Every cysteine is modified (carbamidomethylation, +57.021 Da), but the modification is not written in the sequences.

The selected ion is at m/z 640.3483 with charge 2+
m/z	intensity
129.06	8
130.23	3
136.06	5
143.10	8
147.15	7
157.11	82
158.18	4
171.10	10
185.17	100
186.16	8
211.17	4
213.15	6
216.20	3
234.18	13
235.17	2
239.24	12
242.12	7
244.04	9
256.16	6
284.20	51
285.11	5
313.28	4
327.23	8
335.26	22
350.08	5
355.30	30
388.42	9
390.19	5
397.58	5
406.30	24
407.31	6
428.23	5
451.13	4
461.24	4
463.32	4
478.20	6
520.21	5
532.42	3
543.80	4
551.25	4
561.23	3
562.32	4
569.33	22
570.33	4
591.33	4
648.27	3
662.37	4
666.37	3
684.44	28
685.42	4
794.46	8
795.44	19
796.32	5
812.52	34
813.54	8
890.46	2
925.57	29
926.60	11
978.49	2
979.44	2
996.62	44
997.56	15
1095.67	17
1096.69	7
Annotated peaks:
y1 147.15
y2 234.18
y3 335.26
y4 406.30
y5 569.33
y6 684.44
y7 812.52
y8 925.57
y8^2 463.32
y9 996.62
y10 1095.67
b2 185.17
b3 284.20
b4 355.30
y2-H2O 216.20
y5-H2O 551.25
y6-H2O 666.37
y7-H2O 794.46
y7-NH3 795.44
y9-H2O 978.49
y9-NH3 979.44
a2 157.11
a4 327.23
Imm-Y 136.06
y4+i 407.31
y5+i 570.33
y6+i 685.42
y7-NH3+i 796.32
y7+i 813.54
y8+i 926.60
y9+i 997.56
y10+i 1096.69
Rank 1: ALVAIQDYATSK
Match confidence: very strong, 99%
Matched intensity: 78%
Bond coverage: 10 of 11
Protein: FAD-binding PCMH-type domain-containing protein (FOXG_03535, A0A0J9ULH8)
Protein positions: 251-262
Stretches of unproven order: A1-L2

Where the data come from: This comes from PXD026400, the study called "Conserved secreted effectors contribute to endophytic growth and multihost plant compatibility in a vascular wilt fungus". The biological material was derived from Fusarium oxysporum f. sp. lycopersici 4287. Proteolysis: trypsin. Data acquired on LTQ Orbitrap Elite. Fragments were measured at unit resolution, so match them within 0.5 m/z.